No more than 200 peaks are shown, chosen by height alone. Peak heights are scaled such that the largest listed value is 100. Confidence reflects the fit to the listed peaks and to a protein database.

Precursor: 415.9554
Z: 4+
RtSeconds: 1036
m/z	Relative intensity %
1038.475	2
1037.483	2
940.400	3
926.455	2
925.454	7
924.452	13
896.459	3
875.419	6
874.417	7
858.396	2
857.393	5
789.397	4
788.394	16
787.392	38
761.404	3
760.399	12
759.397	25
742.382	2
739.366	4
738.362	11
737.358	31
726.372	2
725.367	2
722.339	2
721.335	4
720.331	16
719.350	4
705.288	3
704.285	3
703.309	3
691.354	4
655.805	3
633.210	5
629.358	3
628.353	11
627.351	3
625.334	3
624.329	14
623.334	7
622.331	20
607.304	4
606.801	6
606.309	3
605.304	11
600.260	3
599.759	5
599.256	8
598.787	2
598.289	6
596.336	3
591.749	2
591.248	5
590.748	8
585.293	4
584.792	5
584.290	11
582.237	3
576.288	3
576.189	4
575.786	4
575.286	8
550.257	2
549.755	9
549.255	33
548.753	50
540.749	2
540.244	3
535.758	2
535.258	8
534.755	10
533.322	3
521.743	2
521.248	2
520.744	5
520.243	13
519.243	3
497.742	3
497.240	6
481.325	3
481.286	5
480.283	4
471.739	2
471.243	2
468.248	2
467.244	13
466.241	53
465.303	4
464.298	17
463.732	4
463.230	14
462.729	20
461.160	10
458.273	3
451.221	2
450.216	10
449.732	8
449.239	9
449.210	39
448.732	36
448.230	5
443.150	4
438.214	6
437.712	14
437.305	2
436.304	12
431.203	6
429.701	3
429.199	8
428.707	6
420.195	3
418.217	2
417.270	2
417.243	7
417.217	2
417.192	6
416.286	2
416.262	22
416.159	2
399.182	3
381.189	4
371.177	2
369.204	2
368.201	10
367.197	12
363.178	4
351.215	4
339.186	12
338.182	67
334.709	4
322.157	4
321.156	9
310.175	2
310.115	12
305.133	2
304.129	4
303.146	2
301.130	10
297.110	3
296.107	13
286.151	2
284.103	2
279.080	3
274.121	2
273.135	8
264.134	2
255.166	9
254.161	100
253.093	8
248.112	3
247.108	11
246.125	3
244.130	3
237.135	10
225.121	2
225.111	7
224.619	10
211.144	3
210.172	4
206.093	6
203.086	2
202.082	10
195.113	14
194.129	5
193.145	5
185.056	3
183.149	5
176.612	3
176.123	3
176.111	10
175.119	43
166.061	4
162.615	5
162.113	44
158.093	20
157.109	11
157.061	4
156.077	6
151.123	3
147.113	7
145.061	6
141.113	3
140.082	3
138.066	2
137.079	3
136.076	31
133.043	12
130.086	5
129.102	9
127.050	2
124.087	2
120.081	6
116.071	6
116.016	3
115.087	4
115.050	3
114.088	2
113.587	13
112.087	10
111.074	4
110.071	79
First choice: RPPLC[Carbamidomethyl]YHN[Deamidated]GVQYR
Assignment confidence: 0.99
Modified residues: carbamidomethylation on C5 and deamidation on N8; Theoretical neutral mass: 1659.7940 Da; Precursor mass error: -0.9 ppm; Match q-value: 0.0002; Protein: Thrombospondin-1 (THBS1, P07996); Position in protein: 314-326; Organism: Homo sapiens; Measured neutral mass: 1659.792 Da
Identified fragments: 110.071 [imm. H], 111.074 [imm. H M+1], 112.087 [imm. R-NH3], 133.043 [imm. C(cam)], 136.076 [imm. Y], 137.079 [imm. Y M+1], 157.109 [y1-H2O], 158.093 [y1-NH3], 175.119 [y1], 176.111 [b3^2], 176.123 [y1 M+1], 176.612 [b3^2 M+1], 183.149 [internal PL-CO], 195.113 [internal PP], 211.144 [internal PL], 225.111 [y3-NH3^2], 237.135 [b2-NH3], 246.125 [internal LC[Carbamidomethyl]-CO], 253.093 [internal HN[Deamidated]], 254.161 [b2], 255.166 [b2 M+1], 273.135 [internal YH-CO], 274.121 [internal LC[Carbamidomethyl]], 301.130 [internal YH], 310.115 [internal HN[Deamidated]G], 321.156 [y2-NH3], 322.157 [y2-NH3 M+1], 338.182 [y2], 339.186 [y2 M+1], 351.215 [b3], 371.177 [internal PLC[Carbamidomethyl]], 416.159 [internal YHN[Deamidated]], 429.199 [y7-NH3^2], 429.701 [y7-NH3^2 M+1], 436.304 [a4], 437.305 [a4 M+1], 437.712 [y7^2], 438.214 [y7^2 M+1], 448.230 [y3-H2O], 449.210 [y3-NH3], 450.216 [y3-NH3 M+1], 451.221 [y3-NH3 M+2], 461.160 [internal C[Carbamidomethyl]YH], 462.729 [b7^2], 463.230 [b7^2 M+1], 463.732 [b7^2 M+2], 464.298 [b4], 465.303 [b4 M+1], 466.241 [y3], 467.244 [y3 M+1], 468.248 [y3 M+2], 519.243 [y8^2], 520.243 [b8^2], 520.744 [b8^2 M+1], 521.248 [b8^2 M+2], 540.244 [b9-NH3^2], 540.749 [b9-NH3^2 M+1], 548.753 [b9^2], 549.255 [b9^2 M+1], 549.755 [b9^2 M+2], 550.257 [b9^2 M+3], 576.189 [internal C[Carbamidomethyl]YHN[Deamidated]], 590.748 [y9-NH3^2], 591.248 [y9-NH3^2 M+1], 591.749 [y9-NH3^2 M+2], 596.336 [a5], 598.289 [b10^2], 598.787 [b10^2 M+1], 599.256 [y9^2], 599.759 [y9^2 M+1], 600.260 [y9^2 M+2], 605.304 [y5-NH3], 606.309 [y5-NH3 M+1], 622.331 [y5], 623.334 [y5 M+1], 624.329 [b5], 625.334 [b5 M+1], 655.805 [y10^2], 720.331 [y6-NH3], 721.335 [y6-NH3 M+1], 722.339 [y6-NH3 M+2], 737.358 [y6], 738.362 [y6 M+1], 739.366 [y6 M+2], 759.397 [a6], 760.399 [a6 M+1], 761.404 [a6 M+2], 787.392 [b6], 788.394 [b6 M+1], 789.397 [b6 M+2], 857.393 [y7-NH3], 858.396 [y7-NH3 M+1], 874.417 [y7], 875.419 [y7 M+1], 896.459 [a7], 924.452 [b7], 925.454 [b7 M+1], 926.455 [b7 M+2], 1037.483 [y8]

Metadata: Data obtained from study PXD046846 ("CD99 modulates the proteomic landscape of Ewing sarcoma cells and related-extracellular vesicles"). Sampled organism(s): Homo sapiens. Sample conditions: strain: TC-71; material: extracellular vesicles from cell culture medium; health: Ewing sarcoma; medium: IMDM with 10% vesicle-depleted fetal bovine serum; time: 24 h conditioning; extract: RIPA lysate, tryptic digest. Enzyme used for proteolysis: trypsin. These spectra were measured on Q Exactive.